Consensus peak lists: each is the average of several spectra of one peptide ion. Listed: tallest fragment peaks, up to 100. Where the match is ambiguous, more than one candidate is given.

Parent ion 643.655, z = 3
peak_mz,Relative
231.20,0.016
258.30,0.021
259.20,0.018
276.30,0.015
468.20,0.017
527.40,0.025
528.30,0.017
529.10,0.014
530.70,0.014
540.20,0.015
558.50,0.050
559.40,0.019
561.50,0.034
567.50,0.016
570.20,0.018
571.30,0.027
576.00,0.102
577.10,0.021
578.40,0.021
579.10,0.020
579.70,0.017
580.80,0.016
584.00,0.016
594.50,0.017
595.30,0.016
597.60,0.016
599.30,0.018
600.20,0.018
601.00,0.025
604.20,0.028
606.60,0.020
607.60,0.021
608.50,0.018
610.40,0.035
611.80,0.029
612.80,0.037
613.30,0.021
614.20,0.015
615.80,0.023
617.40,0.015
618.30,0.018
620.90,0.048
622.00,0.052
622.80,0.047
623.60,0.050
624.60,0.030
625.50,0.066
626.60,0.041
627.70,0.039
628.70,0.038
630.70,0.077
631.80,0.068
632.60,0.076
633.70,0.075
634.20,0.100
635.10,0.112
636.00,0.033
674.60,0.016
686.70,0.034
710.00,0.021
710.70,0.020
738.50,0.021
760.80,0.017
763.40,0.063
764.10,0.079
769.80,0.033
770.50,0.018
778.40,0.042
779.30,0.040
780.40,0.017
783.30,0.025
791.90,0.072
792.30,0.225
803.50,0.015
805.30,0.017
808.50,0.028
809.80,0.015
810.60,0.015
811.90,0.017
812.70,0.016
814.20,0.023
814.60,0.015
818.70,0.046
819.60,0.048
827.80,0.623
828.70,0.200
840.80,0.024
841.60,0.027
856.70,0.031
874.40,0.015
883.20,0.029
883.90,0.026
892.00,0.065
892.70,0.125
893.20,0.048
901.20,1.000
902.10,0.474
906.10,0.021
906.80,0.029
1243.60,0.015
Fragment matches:
y(7) 808.50
y(10)^2 576.00
y(13)^2 763.40
y(14)^2 792.30
y(16)^2 901.20
b(10)^2 561.50
b(14)^2 778.40
b(11)-H2O^2 or b(11)-NH3^2 634.20
b(15)^2 or y(15)^2 827.80
Interpretation: KFAGPYDRGEYSPSVQK
Conf.: 99%
Modified residues: none | Elemental formula: C87H129N23O27 | Theoretical neutral mass: 1927.9428 Da | Explained intensity: 39% | Cleavages seen: 6 of 16 | Source protein: Uricase (Uox, P09118) | Residues: 220-236 | Protein's organism: Rattus norvegicus | Order taken from the database: F2-A3, P5-D7, R8-E10, Y11-S14, V15-K17

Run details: Material from Rattus norvegicus was analysed. Fragmentation type: CID. Expect fragment mass errors of up to 0.5 m/z.